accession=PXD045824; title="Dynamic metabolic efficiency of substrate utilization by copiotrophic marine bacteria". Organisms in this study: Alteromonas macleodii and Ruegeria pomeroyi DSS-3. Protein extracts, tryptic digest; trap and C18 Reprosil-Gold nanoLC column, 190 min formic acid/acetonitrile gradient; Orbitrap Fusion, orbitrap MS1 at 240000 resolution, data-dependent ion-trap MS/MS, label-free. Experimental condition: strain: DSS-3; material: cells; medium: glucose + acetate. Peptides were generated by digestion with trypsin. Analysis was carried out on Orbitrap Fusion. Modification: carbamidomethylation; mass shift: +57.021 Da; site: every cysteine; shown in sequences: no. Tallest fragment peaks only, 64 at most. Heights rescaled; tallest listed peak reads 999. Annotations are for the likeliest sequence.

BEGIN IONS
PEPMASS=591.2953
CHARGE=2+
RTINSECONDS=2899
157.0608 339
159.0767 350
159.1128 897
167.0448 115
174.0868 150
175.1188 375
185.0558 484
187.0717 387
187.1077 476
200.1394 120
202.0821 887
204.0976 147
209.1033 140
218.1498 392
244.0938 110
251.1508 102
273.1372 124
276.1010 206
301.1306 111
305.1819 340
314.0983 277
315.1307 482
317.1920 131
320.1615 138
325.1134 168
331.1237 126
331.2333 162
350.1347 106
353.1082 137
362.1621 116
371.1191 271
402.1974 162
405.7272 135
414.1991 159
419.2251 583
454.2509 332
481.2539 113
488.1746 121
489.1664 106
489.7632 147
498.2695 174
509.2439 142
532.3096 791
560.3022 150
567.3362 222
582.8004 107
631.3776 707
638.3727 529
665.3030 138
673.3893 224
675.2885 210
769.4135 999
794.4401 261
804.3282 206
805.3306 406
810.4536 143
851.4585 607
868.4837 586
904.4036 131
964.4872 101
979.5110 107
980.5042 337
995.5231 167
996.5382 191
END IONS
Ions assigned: y3 305.18 | y4 419.23 | y5 532.31 | y6 631.38 | y7 794.44 | y8 851.46 | y9 980.50 | b2 202.08 | b3 331.12 | y4-NH3 402.20 | b2-NH3 185.06 | b3-NH3 314.10 | b4-NH3 371.12 | a2 174.09 | internal GYV 320.16 | internal EGY 350.13
Likeliest peptide: SNEGYVLNGTK
Confidence: 99%
Mods: none
Calculated mass: 1180.5724 Da
Error: +3.1 ppm
Share of listed intensity explained: 35%
Cleavages seen: 7 of 10
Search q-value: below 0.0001
Observed mass: 1180.576 Da
Residues the ladder does not order: S1-N2, G9-K11
Likely co-fragmented peptide: SVANHLNDIAK [z=2] - b2 187.11 | y2 218.15 | y3 331.23 | b5 509.24 | y5 560.30 | y6 673.39 | b9 964.49 | y9 995.52